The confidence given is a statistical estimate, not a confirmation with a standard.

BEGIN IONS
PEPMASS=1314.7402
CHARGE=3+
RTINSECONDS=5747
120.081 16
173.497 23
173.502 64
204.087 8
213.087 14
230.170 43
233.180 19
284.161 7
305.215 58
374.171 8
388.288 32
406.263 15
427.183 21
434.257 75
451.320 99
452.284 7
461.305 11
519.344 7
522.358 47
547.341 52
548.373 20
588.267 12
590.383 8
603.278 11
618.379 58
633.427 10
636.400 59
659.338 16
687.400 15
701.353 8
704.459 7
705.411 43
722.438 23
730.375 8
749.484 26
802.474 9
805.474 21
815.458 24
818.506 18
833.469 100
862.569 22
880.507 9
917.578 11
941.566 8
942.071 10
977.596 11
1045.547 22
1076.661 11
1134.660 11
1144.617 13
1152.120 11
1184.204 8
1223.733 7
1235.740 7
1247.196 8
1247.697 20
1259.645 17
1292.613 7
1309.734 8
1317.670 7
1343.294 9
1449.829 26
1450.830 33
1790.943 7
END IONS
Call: [TMTpro]-ELASQPDVDGFLVGGASLK[TMTpro]PEFVDIINAK[TMTpro], very high
Theoretical neutral mass: 3941.1972 Da
Precursor error: +0.4 ppm
Matched intensity: 71%
Bonds covered: 18 of 28
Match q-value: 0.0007
Precursor neutral mass: 3941.199 Da
Order not shown by the fragments: P6-D7, G10-L18, P20-E21
Peak assignments:
- 120.08: F immonium
- 213.09: internal PD
- 305.22: cleaved tag
- 374.17: internal PEF
- 406.26: a1+
- 427.18: internal PDVD
- 434.26: b1+
- 451.32: y1+
- 519.34: a2+
- 522.36: y2+
- 547.34: b2+
- 588.27: internal PEFVD
- 590.38: a3+
- 618.38: b3+
- 633.43: internal SLK[TMTpro]
- 636.40: y3+
- 687.40: b4-H2O+
- 701.35: internal PEFVDI
- 704.46: internal ASLK[TMTpro]
- 705.41: b4+
- 749.48: y4+
- 805.47: a5+
- 815.46: b5-H2O+
- 833.47: b5+
- 862.57: y5+
- 941.57: y11++
- 942.07: y11++ iso1
- 977.60: y6+
- 1045.55: b7+
- 1076.66: y7+
- 1144.62: b8+
- 1223.73: y8+
- 1247.20: b19++
- 1247.70: b19++ iso1
- 1259.65: b9+
- 1449.83: y10+
- 1450.83: y10+ iso1

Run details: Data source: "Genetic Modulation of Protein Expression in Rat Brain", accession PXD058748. Species: Rattus norvegicus. Experimental condition: material: whole brain. The proteins underwent trypsin digestion. MS instrument: Orbitrap Fusion | fragmentation: HCD.